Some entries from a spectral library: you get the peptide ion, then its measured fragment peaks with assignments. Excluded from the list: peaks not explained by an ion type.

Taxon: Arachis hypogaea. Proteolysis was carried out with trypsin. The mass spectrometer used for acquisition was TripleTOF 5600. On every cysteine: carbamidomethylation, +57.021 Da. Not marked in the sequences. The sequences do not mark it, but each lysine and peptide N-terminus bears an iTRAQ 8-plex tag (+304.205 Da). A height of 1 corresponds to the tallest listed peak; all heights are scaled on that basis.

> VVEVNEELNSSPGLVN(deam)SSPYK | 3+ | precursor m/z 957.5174
259.0933 0.22 int(EE)
404.2764 0.74 b(1)
451.3267 0.29 y(1)
503.3520 0.32 b(2)
614.3867 0.22 y(2)
632.3849 0.67 b(3)
711.4291 1.00 y(3)
731.4545 0.88 b(4)
798.4704 0.16 y(4)
845.5123 0.59 b(5)
974.5513 0.63 b(6)
1000.5181 0.61 y(6)
1103.5983 0.81 b(7)
1216.6670 0.46 b(8)
1330.7083 0.26 b(9)
1349.7349 0.20 y(10)-NH3
1366.7648 0.64 y(10)
1486.7946 0.58 b(11)-H2O
Confidence: strong, 95%